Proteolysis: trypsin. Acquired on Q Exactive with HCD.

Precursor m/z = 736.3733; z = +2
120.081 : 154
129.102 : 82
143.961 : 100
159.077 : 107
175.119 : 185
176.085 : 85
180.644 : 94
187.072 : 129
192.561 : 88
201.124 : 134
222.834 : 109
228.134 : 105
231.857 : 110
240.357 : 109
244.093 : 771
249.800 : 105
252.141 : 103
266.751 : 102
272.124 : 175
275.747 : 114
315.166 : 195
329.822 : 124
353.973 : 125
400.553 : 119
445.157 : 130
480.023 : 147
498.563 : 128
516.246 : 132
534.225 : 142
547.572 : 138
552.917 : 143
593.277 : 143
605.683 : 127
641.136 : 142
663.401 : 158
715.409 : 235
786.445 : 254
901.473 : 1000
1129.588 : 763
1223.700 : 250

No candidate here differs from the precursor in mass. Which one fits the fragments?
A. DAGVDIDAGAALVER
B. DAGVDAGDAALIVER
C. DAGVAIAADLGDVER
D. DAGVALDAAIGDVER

A
Looking at matched b and y ions, we get 7 for A, 4 for B, 4 for C and 4 for D.

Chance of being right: 0.99
Ions assigned: 159.077 is a2 | 175.119 is y1 | 187.072 is b2 | 228.134 is AGV internal | 244.093 is b3 | 272.124 is GVD internal | 715.409 is y7 | 786.445 is y8 | 901.473 is y9 | 1129.588 is y11